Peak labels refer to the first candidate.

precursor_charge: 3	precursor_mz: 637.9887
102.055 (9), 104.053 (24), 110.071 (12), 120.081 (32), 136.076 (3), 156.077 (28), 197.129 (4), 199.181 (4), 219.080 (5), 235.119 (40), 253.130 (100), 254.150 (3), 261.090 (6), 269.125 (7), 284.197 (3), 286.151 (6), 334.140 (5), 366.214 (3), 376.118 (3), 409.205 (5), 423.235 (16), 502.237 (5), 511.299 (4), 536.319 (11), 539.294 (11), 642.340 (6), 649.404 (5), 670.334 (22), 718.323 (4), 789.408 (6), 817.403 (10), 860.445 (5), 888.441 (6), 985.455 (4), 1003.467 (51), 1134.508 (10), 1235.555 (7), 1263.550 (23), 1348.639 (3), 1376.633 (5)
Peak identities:
156.077 y1 +H
253.130 y2 +P
366.214 y3 +I
423.235 y4 +G
536.319 y5 +I
649.404 y6 +L
286.151 b2 +ER
539.294 b5 +PGV
670.334 b6 +M
817.403 b7 +F
409.205 b7²⁺
888.441 b8 +A
1003.467 b9 +D
502.237 b9²⁺
1134.508 b10 +M
1263.550 b11 +E
1376.633 b12 +L
235.119 y2-H2O
269.125 b2-NH3
985.455 b9-H2O
102.055 a1
511.299 a5
642.340 a6
789.408 a7
860.445 a8
1235.555 a11
1348.639 a12
254.150 internal PGV
261.090 internal ME
284.197 internal LIG
334.140 internal FAD
376.118 internal DME
104.053 imm. M
110.071 imm. H
120.081 imm. F
Proposed sequence: ERPGVMFADMELIGIPH
How sure: confident
Modified residues: none
Calculated monoisotopic mass: 1910.9383 Da
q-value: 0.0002
Observed mass: 1910.944 Da
Stretches of unproven order: E1-R2, P3-V5

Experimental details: Enzyme used for proteolysis: trypsin. Ions fragmented via HCD.